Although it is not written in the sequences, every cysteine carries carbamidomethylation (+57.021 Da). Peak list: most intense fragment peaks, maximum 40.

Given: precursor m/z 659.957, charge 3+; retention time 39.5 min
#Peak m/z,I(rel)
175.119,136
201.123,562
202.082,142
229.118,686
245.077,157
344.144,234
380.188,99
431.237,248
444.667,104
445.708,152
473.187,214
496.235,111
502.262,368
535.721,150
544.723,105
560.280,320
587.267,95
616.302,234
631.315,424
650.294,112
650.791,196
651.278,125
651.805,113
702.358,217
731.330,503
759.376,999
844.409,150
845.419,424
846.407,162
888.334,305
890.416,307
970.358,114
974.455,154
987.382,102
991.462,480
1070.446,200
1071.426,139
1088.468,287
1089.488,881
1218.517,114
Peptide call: SNEGEQNEVTMGAAEQQR
Certainty: 0.99
Modifications: none | Molecular formula: C76H124N26O34S | Intensity explained: 58% | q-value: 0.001 | Source protein: Pre-mRNA-splicing factor ATP-dependent RNA helicase-like protein cdc28 (cdc28, Q10752) | Protein positions: 331-348 | Taxon: Schizosaccharomyces pombe | Neutral mass: 1976.849 Da | Specificity: one end was not made by the enzyme
Interpreted peaks: 175.119 = y1; 201.123 = internal VT; 202.082 = b2; 229.118 = internal EV; 380.188 = y7^2; 431.237 = y3; 445.708 = y8^2; 496.235 = y9^2; 560.280 = y4; 631.315 = y5; 702.358 = y6; 731.330 = y13^2; 759.376 = y7; 888.334 = b8; 890.416 = y8; 970.358 = b9-NH3; 991.462 = y9; 1070.446 = b10-H2O; 1071.426 = b10-NH3

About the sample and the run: organism=Schizosaccharomyces pombe. The sample: strain: h- cwf28-TAP::KanMX4; genotype: Cwf28 C-terminally TAP-tagged; material: tandem affinity purification eluate from cells; treatment: bait: Cwf28-TAP; medium: YE + 5S, 32 °C; extract: tandem affinity purification, tryptic digest. Digestion of the proteins employed trypsin. For these measurements the instrument was LTQ Orbitrap Elite and fragmentation was done by HCD.